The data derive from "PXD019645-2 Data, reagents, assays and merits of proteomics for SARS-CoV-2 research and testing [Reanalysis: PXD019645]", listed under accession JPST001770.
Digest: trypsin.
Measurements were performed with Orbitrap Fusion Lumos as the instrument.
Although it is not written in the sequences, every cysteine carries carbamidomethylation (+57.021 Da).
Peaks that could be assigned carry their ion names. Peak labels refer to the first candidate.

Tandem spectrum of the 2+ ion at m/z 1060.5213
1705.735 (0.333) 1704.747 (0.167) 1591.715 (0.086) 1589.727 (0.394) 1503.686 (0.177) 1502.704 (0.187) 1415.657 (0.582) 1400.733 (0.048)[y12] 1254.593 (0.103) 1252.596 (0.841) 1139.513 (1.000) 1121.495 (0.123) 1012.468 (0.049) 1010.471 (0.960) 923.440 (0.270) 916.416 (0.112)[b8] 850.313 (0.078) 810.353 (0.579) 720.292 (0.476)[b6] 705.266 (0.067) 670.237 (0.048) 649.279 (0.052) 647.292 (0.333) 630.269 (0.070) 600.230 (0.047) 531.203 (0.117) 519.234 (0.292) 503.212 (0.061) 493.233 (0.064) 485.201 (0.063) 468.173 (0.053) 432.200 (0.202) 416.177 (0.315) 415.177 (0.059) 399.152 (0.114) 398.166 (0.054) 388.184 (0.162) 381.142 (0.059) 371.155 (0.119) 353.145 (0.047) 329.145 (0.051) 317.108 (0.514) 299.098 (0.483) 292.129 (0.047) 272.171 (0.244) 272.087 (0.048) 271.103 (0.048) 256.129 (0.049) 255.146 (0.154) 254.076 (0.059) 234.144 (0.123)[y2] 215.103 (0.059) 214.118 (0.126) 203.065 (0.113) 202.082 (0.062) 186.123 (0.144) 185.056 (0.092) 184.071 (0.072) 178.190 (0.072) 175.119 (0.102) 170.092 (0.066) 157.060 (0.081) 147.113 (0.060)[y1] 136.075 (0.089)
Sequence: FGRDEDPVCLQLDDILSK
Match confidence: 60%
Next best: VNDSSWHFVM[Oxidation]VSRDRLR [15%]
Measured neutral mass: 2119.028 Da